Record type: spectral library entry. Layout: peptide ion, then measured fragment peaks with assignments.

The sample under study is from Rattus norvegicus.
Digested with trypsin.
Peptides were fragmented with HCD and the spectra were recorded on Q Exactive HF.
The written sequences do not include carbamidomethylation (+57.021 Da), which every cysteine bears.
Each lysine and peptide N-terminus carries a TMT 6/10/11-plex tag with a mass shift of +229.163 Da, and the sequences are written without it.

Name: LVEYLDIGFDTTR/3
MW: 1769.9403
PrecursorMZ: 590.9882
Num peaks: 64
101.060 95
102.055 41 imm E
104.053 64
110.072 32
117.091 27
119.050 25
120.081 71 imm F
133.086 999
136.076 493 imm Y
145.086 101
155.099 33
175.097 49
175.119 32 y1
177.112 382
189.113 48 y3++
201.125 32
207.112 44
216.724 53
216.751 36
221.139 59
229.119 28
230.171 99 tag ion
235.108 40
239.149 30
247.075 43
263.141 27
283.175 51
327.203 43
343.258 25 b1
371.230 24
376.276 306
377.218 53 y3
424.727 31
442.325 34 b2
463.312 25
474.257 39
489.361 300
492.241 32 y4
529.837 27
531.337 38
560.398 210
564.358 35
571.365 154 b3
572.377 25
602.372 135
639.311 59 y5
643.902 28
677.448 25
696.333 198 y6
717.354 36
723.462 233
733.413 49
734.430 137 b4
788.395 45
809.416 49 y7
822.540 28
848.439 417
916.438 57
917.441 137
924.438 53 y8
947.509 185
949.528 28
962.540 158 b6
1046.578 72
Assignment confidence: near certain